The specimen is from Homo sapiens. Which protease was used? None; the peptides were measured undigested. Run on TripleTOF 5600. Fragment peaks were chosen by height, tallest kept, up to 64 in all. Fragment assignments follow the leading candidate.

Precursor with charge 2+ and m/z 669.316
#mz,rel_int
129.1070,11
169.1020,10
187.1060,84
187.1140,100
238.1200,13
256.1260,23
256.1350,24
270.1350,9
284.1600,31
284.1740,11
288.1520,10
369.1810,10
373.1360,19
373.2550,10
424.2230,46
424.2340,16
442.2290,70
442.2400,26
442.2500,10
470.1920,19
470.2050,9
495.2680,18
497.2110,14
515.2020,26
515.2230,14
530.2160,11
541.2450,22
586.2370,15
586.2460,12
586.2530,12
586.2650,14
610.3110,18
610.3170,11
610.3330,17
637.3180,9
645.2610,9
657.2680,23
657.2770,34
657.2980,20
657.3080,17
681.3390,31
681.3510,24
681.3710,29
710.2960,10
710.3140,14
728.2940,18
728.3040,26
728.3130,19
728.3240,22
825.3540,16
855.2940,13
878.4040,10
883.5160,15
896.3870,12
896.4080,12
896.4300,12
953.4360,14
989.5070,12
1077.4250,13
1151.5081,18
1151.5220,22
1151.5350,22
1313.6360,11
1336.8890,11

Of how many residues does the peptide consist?
16 residues.

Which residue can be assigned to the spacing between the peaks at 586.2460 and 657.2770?
That is a gap of 71.0310, so it matches alanine (A) (residue mass 71.0371).

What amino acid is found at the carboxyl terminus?
Alanine [A].

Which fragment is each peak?
187.1060 y2 +PA; 288.1520 y3 +T; 442.2290 y5 +PG; 610.3170 y7 +PA; 681.3510 y8 +A; 373.1360 b4; 515.2020 b6 +AA; 586.2460 b7 +A; 657.2770 b8 +A; 728.3240 b9 +A; 825.3540 b10 +P; 896.4080 b11 +A; 1151.5350 b14 +PGT; 270.1350 y3-H2O; 424.2230 y5-H2O; 495.2680 y6-H2O; 497.2110 b6-H2O; 710.3140 b9-H2O; 878.4040 b11-H2O; 238.1200 int PGT-H2O; 256.1260 int PGT

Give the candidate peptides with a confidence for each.
GGEEAAAAAPAPGTPA - 99%

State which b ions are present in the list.
b4, b6, b7, b8, b9, b10, b11 and b14.

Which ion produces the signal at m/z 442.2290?
mz=442.2290; ion=y5; description=the last 5 residues (PGTPA), charge 1+

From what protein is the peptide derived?
E3 ubiquitin-protein ligase UBR4 (UBR4, Q5T4S7), residues 5 to 20.